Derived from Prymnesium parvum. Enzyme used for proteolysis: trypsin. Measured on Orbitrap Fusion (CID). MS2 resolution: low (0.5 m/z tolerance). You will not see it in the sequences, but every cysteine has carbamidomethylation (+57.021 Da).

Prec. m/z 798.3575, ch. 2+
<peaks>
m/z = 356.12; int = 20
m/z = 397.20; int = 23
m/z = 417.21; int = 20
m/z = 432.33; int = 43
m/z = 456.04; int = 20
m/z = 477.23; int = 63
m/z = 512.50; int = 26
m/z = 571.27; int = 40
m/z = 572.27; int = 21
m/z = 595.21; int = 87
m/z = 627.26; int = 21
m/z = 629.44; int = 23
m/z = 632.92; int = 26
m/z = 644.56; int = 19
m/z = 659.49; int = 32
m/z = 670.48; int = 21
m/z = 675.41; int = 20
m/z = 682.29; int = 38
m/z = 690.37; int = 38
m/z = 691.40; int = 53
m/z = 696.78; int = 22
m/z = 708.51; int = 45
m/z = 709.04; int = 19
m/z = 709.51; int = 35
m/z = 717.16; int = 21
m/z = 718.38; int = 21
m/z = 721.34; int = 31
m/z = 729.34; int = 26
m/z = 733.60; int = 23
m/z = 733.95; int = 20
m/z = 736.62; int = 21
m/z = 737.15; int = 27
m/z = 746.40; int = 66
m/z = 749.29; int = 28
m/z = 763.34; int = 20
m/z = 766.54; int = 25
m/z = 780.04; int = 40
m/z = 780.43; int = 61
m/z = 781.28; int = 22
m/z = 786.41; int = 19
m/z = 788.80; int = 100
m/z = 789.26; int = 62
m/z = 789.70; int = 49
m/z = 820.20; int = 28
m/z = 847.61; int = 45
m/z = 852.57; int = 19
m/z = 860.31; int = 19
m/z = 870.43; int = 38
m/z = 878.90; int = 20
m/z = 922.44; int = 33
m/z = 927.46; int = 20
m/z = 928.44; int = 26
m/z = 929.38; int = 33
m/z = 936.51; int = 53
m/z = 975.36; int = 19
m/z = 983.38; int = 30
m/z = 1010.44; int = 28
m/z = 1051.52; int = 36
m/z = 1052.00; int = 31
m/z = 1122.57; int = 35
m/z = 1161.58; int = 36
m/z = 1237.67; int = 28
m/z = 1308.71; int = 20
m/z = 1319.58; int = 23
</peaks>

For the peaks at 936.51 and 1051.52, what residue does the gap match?
The observed gap, 115.01, agrees with the residue mass of aspartate (D), 115.03.

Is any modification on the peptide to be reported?
No reportable modification.

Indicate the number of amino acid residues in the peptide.
15 residues in total.

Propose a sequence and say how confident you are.
ESAADADDLLYEAGR [99%]

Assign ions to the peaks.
[(432.33, "y4"), (595.21, "y5"), (690.37, "y13(2+) or y6-H2O"), (708.51, "y6"), (733.95, "y14(2+)"), (789.26, "prec-H2O(2+)"), (936.51, "y8"), (1051.52, "y9"), (1122.57, "y10"), (1237.67, "y11"), (1308.71, "y12")]

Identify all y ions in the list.
y4, y5, y6, y8, y9, y10, y11, y12 and y14.

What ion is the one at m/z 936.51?
The peak at m/z 936.51 is y8: the last 8 residues (DLLYEAGR), charge 1+.